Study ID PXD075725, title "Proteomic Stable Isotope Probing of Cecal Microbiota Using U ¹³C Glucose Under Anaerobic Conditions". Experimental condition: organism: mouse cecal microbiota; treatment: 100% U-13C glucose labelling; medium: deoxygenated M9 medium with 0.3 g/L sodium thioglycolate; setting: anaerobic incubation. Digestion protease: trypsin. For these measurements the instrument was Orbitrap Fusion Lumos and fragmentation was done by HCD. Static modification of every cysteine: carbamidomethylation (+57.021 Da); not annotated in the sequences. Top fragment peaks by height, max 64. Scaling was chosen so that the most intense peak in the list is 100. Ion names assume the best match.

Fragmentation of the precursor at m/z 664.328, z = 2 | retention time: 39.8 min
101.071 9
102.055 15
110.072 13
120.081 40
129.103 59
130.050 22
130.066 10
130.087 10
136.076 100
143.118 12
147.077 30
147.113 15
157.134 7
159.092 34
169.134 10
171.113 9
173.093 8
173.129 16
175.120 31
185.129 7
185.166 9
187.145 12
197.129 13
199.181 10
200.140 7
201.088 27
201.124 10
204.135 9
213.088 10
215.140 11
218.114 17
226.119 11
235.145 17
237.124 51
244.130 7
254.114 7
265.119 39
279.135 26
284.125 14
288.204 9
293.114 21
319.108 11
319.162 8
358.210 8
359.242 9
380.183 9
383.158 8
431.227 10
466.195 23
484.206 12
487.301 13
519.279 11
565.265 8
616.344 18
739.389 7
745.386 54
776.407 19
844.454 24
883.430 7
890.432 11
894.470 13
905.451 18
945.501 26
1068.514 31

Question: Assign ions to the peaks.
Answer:
175.120  y1 +R
288.204  y2 +L
359.242  y3 +A
487.301  y4 +Q
616.344  y5 +E
745.386  y6 +E
844.454  y7 +V
945.501  y8 +T
254.114  b3 +[-17.0265]-QAA
383.158  b4 +E
484.206  b5 +T
466.195  b5-18
565.265  b6-18
226.119  a3
101.071  immonium Q
102.055  immonium E

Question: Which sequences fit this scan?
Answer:
1. [-17.0265]-QAAETVEEQALR - firm, 99%

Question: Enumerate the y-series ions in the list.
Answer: y1, y2, y3, y4, y5, y6, y7 and y8.

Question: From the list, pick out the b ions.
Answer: b3, b4 and b5.

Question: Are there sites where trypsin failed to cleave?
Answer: No missed sites.

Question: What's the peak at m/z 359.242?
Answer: The signal at m/z 359.242 corresponds to y3, namely the last 3 residues (ALR), charge 1+.